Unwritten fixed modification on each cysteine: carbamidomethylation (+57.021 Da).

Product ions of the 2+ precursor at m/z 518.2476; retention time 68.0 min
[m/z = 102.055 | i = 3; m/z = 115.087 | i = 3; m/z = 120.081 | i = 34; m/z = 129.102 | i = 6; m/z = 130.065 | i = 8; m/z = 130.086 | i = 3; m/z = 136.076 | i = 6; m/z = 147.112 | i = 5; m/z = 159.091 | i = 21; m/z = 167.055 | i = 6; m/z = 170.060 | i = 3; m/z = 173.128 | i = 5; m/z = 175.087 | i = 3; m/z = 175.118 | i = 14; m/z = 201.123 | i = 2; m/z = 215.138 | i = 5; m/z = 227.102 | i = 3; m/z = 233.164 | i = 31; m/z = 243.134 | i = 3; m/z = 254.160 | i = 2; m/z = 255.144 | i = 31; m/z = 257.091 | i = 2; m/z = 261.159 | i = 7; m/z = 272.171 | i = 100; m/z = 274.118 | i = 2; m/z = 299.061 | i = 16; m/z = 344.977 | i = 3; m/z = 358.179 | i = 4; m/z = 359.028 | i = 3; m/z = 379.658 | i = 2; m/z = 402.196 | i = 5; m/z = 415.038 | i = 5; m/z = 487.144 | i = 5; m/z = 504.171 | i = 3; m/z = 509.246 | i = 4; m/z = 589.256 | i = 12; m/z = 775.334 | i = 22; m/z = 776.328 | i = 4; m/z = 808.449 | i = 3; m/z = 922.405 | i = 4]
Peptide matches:
  LFWSDDPR [firm]
Modified residues: none | Monoisotopic mass: 1034.4821 Da | Precursor error: -1.4 ppm | Share of listed intensity explained: 72% | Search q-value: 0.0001 | Protein match: phenylalanine--tRNA ligase (AXG93_4102s1080, A0A176VW54) | Residues: 343-350 | Taxon: Marchantia polymorpha | Observed mass: 1034.481 Da | Residues the ladder does not order: S4-D6
Fragment ions: imm F 120.081; imm W 159.091; y1 175.118; a2 233.164; y2-H2O 254.160; y2-NH3 255.144; b2 261.159; y2 272.171; WS internal 274.118; y6-NH3^2+ 379.658; WSDD internal 504.171; precursor-H2O^2+ 509.246; y5 589.256; y6 775.334; y7 922.405

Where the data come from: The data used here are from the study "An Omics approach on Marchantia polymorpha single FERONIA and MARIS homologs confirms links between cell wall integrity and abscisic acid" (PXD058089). The sample originates from Marchantia polymorpha. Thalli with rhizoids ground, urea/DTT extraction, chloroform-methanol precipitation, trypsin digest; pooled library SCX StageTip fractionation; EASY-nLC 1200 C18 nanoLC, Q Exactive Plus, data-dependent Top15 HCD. Recorded for this sample: run type: fraction series; material: thallus with rhizoids; pooled conditions: Tak-1, Tak-2, Mpfer-1, Mpmri-1; extract: strong cation exchange fractionation; fraction: SCX fraction 7. The peptides result from digestion with trypsin. Run on Q Exactive Plus, fragmented with HCD.